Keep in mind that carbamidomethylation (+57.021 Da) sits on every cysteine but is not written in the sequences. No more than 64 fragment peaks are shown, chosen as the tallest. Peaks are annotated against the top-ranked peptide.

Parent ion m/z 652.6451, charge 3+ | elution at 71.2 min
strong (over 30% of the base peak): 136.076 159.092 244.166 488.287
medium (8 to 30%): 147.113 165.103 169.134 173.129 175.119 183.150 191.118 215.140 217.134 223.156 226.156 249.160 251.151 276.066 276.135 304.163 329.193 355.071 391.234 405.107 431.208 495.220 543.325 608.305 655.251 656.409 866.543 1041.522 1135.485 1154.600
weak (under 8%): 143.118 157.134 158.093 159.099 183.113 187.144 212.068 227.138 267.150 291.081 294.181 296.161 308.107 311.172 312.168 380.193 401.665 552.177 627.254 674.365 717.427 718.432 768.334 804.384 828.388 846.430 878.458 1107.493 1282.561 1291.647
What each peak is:
m/z 147.113: y1 +K
m/z 244.166: y2 +P
m/z 391.234: y3 +F
m/z 488.287: y4 +P
m/z 674.365: y5 +W
m/z 878.458: y7 +GF
m/z 1041.522: y8 +Y
m/z 1154.600: y9 +L
m/z 308.107: b2 +FC
m/z 552.177: b4 +DE
m/z 401.665: b6 2+ +IH
m/z 1135.485: b9 +LYG
m/z 1282.561: b10 +F
m/z 226.156: y2-H2O
m/z 227.138: y2-NH3
m/z 1107.493: a9
m/z 223.156: internal IH-CO
m/z 251.151: internal IH
m/z 276.066: internal CD
m/z 380.193: internal EIH
m/z 405.107: internal CDE
m/z 431.208: internal FWP
m/z 495.220: internal DEIH
m/z 136.076: immonium Y
m/z 159.092: immonium W
First choice: FCDEIHLYGFWPFPK
Est. probability: 99%
Modified residues: only the fixed ones | Molecular formula: C97H126N20O22S | Theoretical neutral mass: 1954.9076 Da | Mass error: +3.0 ppm | Bonds covered: 11 of 14 | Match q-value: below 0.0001 | Organism: Homo sapiens

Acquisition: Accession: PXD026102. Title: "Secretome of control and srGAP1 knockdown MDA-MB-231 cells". Sample organism: Homo sapiens. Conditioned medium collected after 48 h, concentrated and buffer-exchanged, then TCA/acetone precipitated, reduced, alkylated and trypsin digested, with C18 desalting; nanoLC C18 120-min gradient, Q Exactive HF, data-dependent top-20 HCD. Sample conditions: strain: MDA-MB-231; material: conditioned medium (secretome); health: breast cancer; time: 48 h conditioning. Digestion enzyme: trypsin. Mass spectrometer used: Q Exactive HF.